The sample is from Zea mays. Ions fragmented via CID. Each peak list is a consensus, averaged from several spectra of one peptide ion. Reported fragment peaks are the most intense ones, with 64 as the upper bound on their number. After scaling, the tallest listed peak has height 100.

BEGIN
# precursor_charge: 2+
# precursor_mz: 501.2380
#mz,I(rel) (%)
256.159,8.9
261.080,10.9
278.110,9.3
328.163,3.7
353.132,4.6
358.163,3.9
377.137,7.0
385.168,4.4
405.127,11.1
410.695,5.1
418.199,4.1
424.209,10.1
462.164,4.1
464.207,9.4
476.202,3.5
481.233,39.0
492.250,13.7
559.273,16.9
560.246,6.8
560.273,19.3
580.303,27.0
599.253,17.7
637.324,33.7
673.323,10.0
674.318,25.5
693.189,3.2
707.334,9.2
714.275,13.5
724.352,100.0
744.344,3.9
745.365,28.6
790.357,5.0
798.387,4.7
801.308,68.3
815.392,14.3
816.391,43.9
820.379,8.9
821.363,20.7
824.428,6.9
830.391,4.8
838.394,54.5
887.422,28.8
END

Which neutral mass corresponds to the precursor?
1000.461 Da, obtained as 2 × (m/z − 1.00728).

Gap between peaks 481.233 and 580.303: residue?
A gap of 99.070 fits valine (V), residue mass 99.068.

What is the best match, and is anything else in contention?
YNSGVGYNK
Match confidence: firm

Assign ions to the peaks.
ion	m/z
y(7)	724.352
y(8)	838.394
y(4)	481.233
y(6)	637.324
y(5)	580.303
y(8)-17	821.363
b(2)-17	261.080
y(3)	424.209
y(4)-17	464.207
b(2)	278.110
y(7)-17	707.334
y(8)-18	820.379
b(6)-18	560.246
y(8)-18^2+	410.695
int. NSGV	358.163

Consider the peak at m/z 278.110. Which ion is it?
m/z 278.110 represents b(2), namely the first 2 residues (YN), charge 1+.

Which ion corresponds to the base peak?
The annotation at m/z 724.352 is y(7), which stands for the last 7 residues (SGVGYNK), charge 1+.

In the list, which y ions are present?
y3, y4, y5, y6, y7 and y8.

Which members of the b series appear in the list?
b2.